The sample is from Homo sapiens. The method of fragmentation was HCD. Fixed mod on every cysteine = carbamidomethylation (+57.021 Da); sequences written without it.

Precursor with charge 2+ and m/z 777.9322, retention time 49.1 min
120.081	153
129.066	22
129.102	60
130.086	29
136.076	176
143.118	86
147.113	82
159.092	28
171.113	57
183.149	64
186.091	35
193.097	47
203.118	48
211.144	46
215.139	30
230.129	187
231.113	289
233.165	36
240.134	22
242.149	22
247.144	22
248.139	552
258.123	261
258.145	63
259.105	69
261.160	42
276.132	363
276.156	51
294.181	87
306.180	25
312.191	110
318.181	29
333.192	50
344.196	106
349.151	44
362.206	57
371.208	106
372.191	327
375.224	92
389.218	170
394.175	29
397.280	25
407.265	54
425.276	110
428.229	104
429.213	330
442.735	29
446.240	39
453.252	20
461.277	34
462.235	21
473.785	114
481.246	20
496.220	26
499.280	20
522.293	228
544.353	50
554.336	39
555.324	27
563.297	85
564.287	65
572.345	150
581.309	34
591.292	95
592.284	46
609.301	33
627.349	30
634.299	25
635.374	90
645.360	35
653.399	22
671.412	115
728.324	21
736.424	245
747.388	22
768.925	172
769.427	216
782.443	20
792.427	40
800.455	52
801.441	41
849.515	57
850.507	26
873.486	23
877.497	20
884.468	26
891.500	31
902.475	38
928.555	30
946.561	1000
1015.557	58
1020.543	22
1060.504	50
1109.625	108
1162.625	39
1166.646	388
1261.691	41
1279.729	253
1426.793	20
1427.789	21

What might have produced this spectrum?
QFIGYPITLFVEK [99%]

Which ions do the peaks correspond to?
147.113  y1
276.156  y2
375.224  y3
522.293  y4
635.374  y5
736.424  y6
849.515  y7
946.561  y8
473.785  y8 2+
1109.625  y9
1166.646  y10
1426.793  y12
276.132  b2
389.218  b3
446.240  b4
609.301  b5
129.102  y1-H2O
130.086  y1-NH3
258.145  y2-H2O
928.555  y8-H2O
258.123  b2-H2O
259.105  b2-NH3
371.208  b3-H2O
372.191  b3-NH3
428.229  b4-H2O
429.213  b4-NH3
591.292  b5-H2O
902.475  b8-H2O
1015.557  b9-H2O
1162.625  b10-H2O
1261.691  b11-H2O
248.139  a2
581.309  a5
768.925  p-H2O 2+
769.427  p-NH3 2+
143.118  int. IG-CO
171.113  int. IG
183.149  int. PI-CO
211.144  int. PI
215.139  int. IT
233.165  int. FI-CO
247.144  int. FV
261.160  int. FI
294.181  int. PIT-H2O
312.191  int. PIT
318.181  int. FIG
344.196  int. TLF-H2O
362.206  int. TLF
425.276  int. PITL
461.277  int. TLFV
481.246  int. FIGY
572.345  int. PITLF
671.412  int. PITLFV
120.081  F immonium
136.076  Y immonium
1427.789  y12 M+1

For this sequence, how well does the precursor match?
Theory gives m/z 777.9320; the error is then +0.3 ppm.

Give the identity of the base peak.
Identity of m/z 946.561: y8 - the last 8 residues (PITLFVEK), charge 1+.

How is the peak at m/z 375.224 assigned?
Assignment for m/z 375.224: y3, i.e. the last 3 residues (VEK), charge 1+.

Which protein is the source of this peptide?
Putative heat shock protein HSP 90-alpha A5 (HSP90AA5P, Q58FG0), residues 42 to 54; number of other genes with the same peptide: 1.